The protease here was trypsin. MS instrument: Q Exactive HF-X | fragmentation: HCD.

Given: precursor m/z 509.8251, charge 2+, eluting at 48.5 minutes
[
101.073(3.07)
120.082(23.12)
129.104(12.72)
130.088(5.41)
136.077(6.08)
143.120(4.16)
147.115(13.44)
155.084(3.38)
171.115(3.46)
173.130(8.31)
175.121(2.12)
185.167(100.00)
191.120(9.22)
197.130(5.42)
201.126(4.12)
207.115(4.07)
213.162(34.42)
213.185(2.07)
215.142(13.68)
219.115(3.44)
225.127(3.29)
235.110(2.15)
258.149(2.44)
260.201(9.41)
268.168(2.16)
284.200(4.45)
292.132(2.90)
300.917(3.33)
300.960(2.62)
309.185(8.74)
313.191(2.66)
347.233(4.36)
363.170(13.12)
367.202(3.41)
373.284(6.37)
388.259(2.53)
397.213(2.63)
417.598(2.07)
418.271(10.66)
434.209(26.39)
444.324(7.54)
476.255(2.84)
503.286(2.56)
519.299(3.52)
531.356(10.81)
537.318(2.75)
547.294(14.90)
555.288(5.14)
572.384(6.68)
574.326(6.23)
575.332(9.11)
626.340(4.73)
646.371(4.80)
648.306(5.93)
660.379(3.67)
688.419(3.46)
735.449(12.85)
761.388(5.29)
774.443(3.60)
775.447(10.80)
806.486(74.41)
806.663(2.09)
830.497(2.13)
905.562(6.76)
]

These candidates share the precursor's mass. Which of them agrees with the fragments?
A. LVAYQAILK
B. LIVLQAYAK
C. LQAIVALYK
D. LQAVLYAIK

It's A: LVAYQAILK. For the b and y ions, the match counts are 10 for A, 2 for B, 3 for C and 4 for D.

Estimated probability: 0.99
Annotated peaks:
- 101.073: imm Q
- 129.104: y1-H2O+
- 130.088: y1-NH3+
- 136.077: imm Y
- 143.120: int VA-CO
- 147.115: y1+
- 171.115: int VA
- 185.167: a2+
- 207.115: int AY-CO
- 213.162: b2+
- 235.110: int AY
- 260.201: y2+
- 284.200: b3+
- 292.132: int YQ
- 313.191: int QAI
- 363.170: int AYQ
- 373.284: y3+
- 434.209: int AYQA
- 444.324: y4+
- 476.255: int YQAI
- 572.384: y5+
- 735.449: y6+
- 806.486: y7+
- 905.562: y8+
Likely also present: ELSLADLQK, charge 2, m/z 508.79; its peaks: y3+ 388.259, y4+ 503.286, y5+ 574.326, y7+ 774.443